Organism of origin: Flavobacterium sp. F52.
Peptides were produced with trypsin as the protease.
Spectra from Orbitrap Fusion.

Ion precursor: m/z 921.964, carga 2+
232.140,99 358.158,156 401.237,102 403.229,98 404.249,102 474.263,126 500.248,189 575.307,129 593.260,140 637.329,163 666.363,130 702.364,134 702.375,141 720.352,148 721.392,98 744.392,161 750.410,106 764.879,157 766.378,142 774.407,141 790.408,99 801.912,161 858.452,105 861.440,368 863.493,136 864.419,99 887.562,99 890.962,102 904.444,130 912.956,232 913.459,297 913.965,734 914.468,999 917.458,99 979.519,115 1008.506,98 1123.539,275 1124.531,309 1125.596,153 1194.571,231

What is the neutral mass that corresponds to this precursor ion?
With 1.00728 as the proton mass, (m/z − 1.00728) × 2 = 1841.913 Da.

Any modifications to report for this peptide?
Yes, as follows: deamidation on N8.

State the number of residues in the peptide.
17 residues long.

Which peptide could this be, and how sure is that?
LSLSTFAN[Deamidated]FSAQETLGR
How sure: secure
Lower-ranked matches: none found

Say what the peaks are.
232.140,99 [y2] 358.158,156 [none] 401.237,102 [b4] 403.229,98 [none] 404.249,102 [none] 474.263,126 [none] 500.248,189 [none] 575.307,129 [y5] 593.260,140 [none] 637.329,163 [none] 666.363,130 [none] 702.364,134 [none] 702.375,141 [b7-H2O] 720.352,148 [none] 721.392,98 [none] 744.392,161 [none] 750.410,106 [none] 764.879,157 [none] 766.378,142 [none] 774.407,141 [y7] 790.408,99 [none] 801.912,161 [none] 858.452,105 [none] 861.440,368 [y8] 863.493,136 [none] 864.419,99 [none] 887.562,99 [none] 890.962,102 [none] 904.444,130 [none] 912.956,232 [precursor-H2O++] 913.459,297 [precursor-H2O++ 13C] 913.965,734 [none] 914.468,999 [none] 917.458,99 [none] 979.519,115 [none] 1008.506,98 [y9] 1123.539,275 [y10] 1124.531,309 [none] 1125.596,153 [none] 1194.571,231 [y11]

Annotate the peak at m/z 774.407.
For m/z 774.407, the assignment is y7: the last 7 residues (AQETLGR), charge 1+.